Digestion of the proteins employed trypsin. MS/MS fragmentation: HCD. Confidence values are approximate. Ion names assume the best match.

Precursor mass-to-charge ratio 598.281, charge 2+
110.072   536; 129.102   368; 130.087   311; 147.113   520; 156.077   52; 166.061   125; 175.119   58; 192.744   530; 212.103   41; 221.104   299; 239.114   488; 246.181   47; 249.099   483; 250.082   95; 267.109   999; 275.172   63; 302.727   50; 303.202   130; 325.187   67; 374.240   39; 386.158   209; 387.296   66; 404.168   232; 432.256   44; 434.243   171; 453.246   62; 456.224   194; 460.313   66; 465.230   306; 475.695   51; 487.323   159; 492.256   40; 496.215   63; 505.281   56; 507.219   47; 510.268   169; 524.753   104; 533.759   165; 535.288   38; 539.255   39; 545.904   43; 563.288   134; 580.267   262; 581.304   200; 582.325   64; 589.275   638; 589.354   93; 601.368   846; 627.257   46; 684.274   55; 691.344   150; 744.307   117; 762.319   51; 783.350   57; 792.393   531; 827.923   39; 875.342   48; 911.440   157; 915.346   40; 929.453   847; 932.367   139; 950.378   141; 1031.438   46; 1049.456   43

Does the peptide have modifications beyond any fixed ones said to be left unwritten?
No, none.

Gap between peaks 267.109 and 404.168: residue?
Between the peaks lies a gap of 137.059, matching histidine (H), for which the residue mass is 137.059.

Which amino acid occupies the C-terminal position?
Lysine, written K.

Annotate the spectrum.
m/z 110.072: imm. H
m/z 129.102: y1-18
m/z 130.087: y1-17
m/z 147.113: y1
m/z 239.114: a2
m/z 246.181: y2
m/z 249.099: b2-18
m/z 267.109: b2
m/z 303.202: y3
m/z 386.158: b3-18
m/z 404.168: b3
m/z 434.243: y4
m/z 456.224: y8-18^2
m/z 465.230: y8^2
m/z 475.695: b8^2
m/z 496.215: HTQE internal
m/z 524.753: y9-18^2
m/z 533.759: y9^2
m/z 563.288: y5
m/z 589.275: parent-18^2
m/z 691.344: y6
m/z 744.307: b6-18
m/z 762.319: b6
m/z 792.393: y7
m/z 875.342: b7-18
m/z 911.440: y8-18
m/z 929.453: y8
m/z 932.367: b8-18
m/z 950.378: b8
m/z 1031.438: b9-18
m/z 1049.456: b9

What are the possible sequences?
EHHTQEMGVK
Conf.: 99%

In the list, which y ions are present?
y1, y2, y3, y4, y5, y6, y7, y8 and y9.

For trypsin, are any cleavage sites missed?
There are none.